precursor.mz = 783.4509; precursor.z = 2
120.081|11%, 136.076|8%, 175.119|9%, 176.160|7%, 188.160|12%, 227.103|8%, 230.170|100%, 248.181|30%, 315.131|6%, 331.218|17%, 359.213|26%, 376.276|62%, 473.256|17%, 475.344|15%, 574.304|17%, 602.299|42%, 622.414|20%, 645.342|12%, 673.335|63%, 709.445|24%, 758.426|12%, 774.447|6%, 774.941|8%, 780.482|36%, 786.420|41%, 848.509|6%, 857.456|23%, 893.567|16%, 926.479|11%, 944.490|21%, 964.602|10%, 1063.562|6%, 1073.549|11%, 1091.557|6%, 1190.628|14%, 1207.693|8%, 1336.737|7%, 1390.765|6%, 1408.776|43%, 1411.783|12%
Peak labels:
immonium F: 120.081
intact tag: 230.170
internal NEA: 315.131
a1: 331.218
b1: 359.213
y1: 376.276
b2: 473.256
y2: 475.344
a3: 574.304
b3: 602.299
y3: 622.414
a4: 645.342
b4: 673.335
y4: 709.445
a5: 758.426
prec-H2O++: 774.447
prec-NH3++: 774.941
y5: 780.482
b5: 786.420
b6: 857.456
y6: 893.567
b7-H2O: 926.479
b7: 944.490
y7: 964.602
a8: 1063.562
b8-H2O: 1073.549
b8: 1091.557
b9: 1190.628
y9: 1207.693
Assignment: [TMT6plex]-ENEAIASFVK[TMT6plex] (99%)
Molecular formula: C65[13C]8H118N14[15N]2O21 | Calculated mass: 1564.8867 Da | Precursor error: +0.4 ppm | Explained intensity: 82% | Bond coverage: 9 of 9 | Measured neutral mass: 1564.887 Da | Specificity: one end was not made by the enzyme

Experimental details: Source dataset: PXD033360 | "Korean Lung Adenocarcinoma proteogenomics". The sample was prepared from Homo sapiens. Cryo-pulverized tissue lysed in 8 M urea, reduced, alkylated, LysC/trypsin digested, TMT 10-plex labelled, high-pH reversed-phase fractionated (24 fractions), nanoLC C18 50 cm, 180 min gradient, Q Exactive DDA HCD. Sample conditions: material: lung tissue; clinical group: never-smoker lung adenocarcinoma without EGFR or ALK alteration; extract: tryptic peptides, high-pH reversed-phase fraction, global proteome; fraction: 10. The proteins were cleaved with trypsin. MS/MS on Q Exactive, fragmentation by HCD.